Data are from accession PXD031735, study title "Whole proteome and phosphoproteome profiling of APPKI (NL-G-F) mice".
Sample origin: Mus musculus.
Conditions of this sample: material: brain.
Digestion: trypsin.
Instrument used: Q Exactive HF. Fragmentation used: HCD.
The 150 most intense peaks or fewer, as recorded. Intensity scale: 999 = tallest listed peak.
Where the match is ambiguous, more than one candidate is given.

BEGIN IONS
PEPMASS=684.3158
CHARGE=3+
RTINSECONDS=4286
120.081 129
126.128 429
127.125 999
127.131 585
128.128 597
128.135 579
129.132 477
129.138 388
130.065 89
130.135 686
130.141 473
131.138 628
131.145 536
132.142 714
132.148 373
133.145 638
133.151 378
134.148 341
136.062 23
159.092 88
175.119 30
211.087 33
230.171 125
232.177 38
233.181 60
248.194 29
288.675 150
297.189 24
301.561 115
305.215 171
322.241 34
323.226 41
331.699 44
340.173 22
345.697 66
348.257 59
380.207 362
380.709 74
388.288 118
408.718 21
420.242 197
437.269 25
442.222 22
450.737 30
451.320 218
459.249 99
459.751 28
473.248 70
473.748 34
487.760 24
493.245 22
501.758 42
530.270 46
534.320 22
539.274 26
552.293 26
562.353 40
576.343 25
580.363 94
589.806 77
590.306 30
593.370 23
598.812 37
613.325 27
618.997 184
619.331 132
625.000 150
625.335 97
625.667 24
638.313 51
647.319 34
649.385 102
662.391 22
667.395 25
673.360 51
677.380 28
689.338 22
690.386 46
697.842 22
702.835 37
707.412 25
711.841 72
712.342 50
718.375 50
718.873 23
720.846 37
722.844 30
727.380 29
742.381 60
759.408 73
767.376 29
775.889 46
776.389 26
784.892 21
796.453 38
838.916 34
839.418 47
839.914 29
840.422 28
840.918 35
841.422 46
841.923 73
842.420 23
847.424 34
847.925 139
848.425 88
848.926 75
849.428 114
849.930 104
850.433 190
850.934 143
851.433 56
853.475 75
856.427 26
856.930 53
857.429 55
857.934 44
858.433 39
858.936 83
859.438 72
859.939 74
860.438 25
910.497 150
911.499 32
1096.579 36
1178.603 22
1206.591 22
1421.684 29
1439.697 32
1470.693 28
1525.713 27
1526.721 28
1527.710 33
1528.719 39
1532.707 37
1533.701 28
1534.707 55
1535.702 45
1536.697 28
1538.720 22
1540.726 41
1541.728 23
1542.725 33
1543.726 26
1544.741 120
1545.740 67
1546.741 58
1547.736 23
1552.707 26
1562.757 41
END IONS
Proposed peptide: (+304.21)-DRNS(+79.97)WGGFS(+79.97)EK(+304.21)
Posterior probability: 0.99
Competing matches: nothing close
Modified residues: a TMTpro tag on the N-terminus, phosphorylation on S4, phosphorylation on S9 and a TMTpro tag on K11 | Chemical formula: C71[13C]14H131N19[15N]4O31P2 | Calculated monoisotopic mass: 2049.9208 Da | Precursor mass error: +2.3 ppm | Matched intensity: 68% | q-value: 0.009 | Taxon: Mus musculus | Neutral mass: 2049.926 Da | Stretches of unproven order: S4-S9
Ion assignments: 451.32 y1 +K(+304.21), 580.36 y2 +E, 420.24 b1 +(+304.21)-D, 576.34 b2 +R, 288.68 b2 2+, 690.39 b3 +N, 345.70 b3 2+, 562.35 y2-H2O, 649.39 y3-H3PO4, 796.45 y4-H3PO4, 853.48 y5-H3PO4, 910.50 y6-H3PO4, 1096.58 y7-H3PO4, 673.36 b3-NH3, 759.41 b4-H3PO4, 380.21 b4-H3PO4 2+, 473.25 b5-H3PO4 2+, 501.76 b6-H3PO4 2+, 530.27 b7-H3PO4 2+, 1206.59 b8-H3PO4, 662.39 a3, 120.08 imm(F), 159.09 imm(W), 305.22 tag ion, 126.13 tag reporter, 127.13 tag reporter, 127.13 tag reporter, 128.13 tag reporter, 128.14 tag reporter, 129.13 tag reporter, 129.14 tag reporter, 130.14 tag reporter, 130.14 tag reporter, 131.14 tag reporter, 131.15 tag reporter, 132.14 tag reporter, 132.15 tag reporter, 133.15 tag reporter, 133.15 tag reporter, 134.15 tag reporter, 380.71 b4-H3PO4 2+ isotope, 473.75 b5-H3PO4 2+ isotope, 911.50 y6-H3PO4 isotope